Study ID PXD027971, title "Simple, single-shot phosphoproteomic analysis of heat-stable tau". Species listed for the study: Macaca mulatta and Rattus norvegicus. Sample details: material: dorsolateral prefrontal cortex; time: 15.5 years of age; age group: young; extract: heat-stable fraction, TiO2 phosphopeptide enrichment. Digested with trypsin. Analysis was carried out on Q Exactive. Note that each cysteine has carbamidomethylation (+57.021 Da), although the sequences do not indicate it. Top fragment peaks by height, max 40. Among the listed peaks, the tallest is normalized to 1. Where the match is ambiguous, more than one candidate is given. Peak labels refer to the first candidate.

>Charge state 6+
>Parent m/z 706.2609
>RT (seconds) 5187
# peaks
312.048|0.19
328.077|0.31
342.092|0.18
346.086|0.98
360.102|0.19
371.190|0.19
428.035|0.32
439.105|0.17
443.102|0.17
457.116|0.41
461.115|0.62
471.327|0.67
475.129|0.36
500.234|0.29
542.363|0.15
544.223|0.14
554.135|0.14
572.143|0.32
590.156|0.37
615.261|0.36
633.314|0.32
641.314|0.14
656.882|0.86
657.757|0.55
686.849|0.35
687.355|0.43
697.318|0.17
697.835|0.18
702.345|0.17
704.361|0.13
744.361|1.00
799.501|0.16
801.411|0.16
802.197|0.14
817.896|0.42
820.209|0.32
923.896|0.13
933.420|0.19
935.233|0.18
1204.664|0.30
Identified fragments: 471.33 y4, 542.36 y5 +A, 799.50 y7 +EK, 686.85 y12^2+, 744.36 y13^2+ +D, 817.90 y14^2+ +F, 371.19 b4, 500.23 b5 +E, 615.26 b6 +D, 342.09 int(DED-H2O), 346.09 int(DDD), 360.10 int(DED), 461.12 int(DDDD), 475.13 int(DEDD), 687.36 y12^2+ isotope
Ranking:
  LAADEDDDDDDEDDDDEDDDDDDFDDEEAEEKAPVKK (90%)
Molecular formula: C166H238N40O90
Monoisotopic mass: 4231.5276 Da
Matched intensity: 50%
Backbone bonds with an ion: 9 of 36
Order not shown by the fragments: L1-D4, D7-D23, D26-E30, E31-K32, P34-K37